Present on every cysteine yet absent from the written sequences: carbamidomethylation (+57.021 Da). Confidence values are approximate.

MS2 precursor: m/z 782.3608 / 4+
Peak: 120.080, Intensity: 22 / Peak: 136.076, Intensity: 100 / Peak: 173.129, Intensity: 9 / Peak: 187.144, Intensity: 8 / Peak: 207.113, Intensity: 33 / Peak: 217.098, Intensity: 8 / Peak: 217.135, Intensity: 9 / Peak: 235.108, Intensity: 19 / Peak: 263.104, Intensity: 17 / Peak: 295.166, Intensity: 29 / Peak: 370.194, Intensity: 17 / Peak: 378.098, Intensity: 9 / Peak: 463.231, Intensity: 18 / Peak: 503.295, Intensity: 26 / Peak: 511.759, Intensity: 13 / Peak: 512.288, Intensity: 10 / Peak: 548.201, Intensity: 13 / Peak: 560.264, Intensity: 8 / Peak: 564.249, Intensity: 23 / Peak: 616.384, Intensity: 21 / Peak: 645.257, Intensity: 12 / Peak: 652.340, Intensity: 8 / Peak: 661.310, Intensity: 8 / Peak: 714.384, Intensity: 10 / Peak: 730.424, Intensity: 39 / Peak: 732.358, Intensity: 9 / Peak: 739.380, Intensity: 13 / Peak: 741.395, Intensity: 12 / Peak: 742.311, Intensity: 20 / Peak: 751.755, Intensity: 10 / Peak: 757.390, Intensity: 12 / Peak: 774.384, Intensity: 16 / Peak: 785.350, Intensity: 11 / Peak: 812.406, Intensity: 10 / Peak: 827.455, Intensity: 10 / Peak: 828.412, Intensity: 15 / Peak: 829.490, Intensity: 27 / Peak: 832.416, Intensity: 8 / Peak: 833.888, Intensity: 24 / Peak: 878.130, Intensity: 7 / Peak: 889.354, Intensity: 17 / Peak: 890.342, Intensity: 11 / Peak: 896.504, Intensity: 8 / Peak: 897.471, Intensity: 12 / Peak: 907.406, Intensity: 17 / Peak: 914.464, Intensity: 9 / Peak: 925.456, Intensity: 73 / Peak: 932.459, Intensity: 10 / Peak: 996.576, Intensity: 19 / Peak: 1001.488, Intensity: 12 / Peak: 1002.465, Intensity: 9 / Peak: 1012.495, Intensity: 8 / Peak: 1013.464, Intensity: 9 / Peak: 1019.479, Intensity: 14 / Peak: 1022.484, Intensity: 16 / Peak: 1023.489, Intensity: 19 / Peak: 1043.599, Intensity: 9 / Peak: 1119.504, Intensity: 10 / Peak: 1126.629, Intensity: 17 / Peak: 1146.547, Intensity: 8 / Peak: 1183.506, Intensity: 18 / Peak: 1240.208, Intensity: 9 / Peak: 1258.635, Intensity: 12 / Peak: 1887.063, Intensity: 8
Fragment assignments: 295.166: y2; 1183.506: y10; 263.104: b2; 564.249: b5; 661.310: b6; 774.384: b7; 932.459: b9; 1019.479: b10; 1146.547: b23++; 1119.504: y10-CH4SO; 1001.488: b10-H2O; 907.406: b18-NH3++; 1012.495: b20-NH3++; 235.108: a2; 378.098: int DDM[Oxidation]; 463.231: int PDHL; 512.288: int PFGPI; 548.201: int PGYDD; 645.257: int PPGYDD; 120.080: Imm-F; 136.076: Imm-Y
Ranked matches:
1) FDPFGPIGTSPPGPNPDHLPPPGYDDM[Oxidation]YL | 90%
Mods: oxidation on M27; Calculated monoisotopic mass: 3125.4117 Da; Explained intensity: 38%; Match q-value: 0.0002

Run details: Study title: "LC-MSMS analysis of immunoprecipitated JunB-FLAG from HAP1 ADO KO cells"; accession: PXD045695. Organism(s): Homo sapiens. The study asks whether N-terminal cysteine proteins are acetylated by NatA or oxidised by the oxygen-sensing enzyme ADO. Here, FLAG-tagged JunB was immunoprecipitated from ADO knockout HAP1 cells treated with control siRNA or siRNA against NAA10 or NAA20, with two biological replicates each. The JunB N-terminal acetylation status was then determined by LC-MS/MS. Recorded for this sample: strain: HAP1; material: cells; genotype: ADO knockout, transfected with JUNB-FLAG plasmid; health: chronic myelogenous leukemia derived cell line; treatment: non-targeting control siRNA; dose: 25 nM siRNA; medium: IMDM; extract: JUNB-FLAG immunoprecipitation (Flag-Trap), Arg-C digest. Instrument: Orbitrap Eclipse (fragmentation by HCD).